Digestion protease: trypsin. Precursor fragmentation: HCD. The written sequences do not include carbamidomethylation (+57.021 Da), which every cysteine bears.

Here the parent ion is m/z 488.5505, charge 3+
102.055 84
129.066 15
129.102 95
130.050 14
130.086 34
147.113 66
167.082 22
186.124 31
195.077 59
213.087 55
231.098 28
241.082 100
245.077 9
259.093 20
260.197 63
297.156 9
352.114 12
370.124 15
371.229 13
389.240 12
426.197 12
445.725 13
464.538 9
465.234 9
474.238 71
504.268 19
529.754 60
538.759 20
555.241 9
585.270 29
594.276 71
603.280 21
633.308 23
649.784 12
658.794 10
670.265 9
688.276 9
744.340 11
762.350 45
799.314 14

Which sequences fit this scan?
- EEEEGKEEDEIK [99%]

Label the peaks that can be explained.
a1 at 102.055, y1-H2O at 129.102, y1-NH3 at 130.086, y1 at 147.113, int GK at 186.124, a2 at 231.098, b2-H2O at 241.082, int ED at 245.077, b2 at 259.093, y2 at 260.197, b3-H2O at 370.124, y3-H2O at 371.229, y3 at 389.240, y7++ at 445.725, y8-H2O++ at 465.234, y8++ at 474.238, y4 at 504.268, y9-H2O++ at 529.754, y9++ at 538.759, y10-H2O++ at 594.276, y10++ at 603.280, y5 at 633.308, y11-H2O++ at 658.794, y6-H2O at 744.340, y6 at 762.350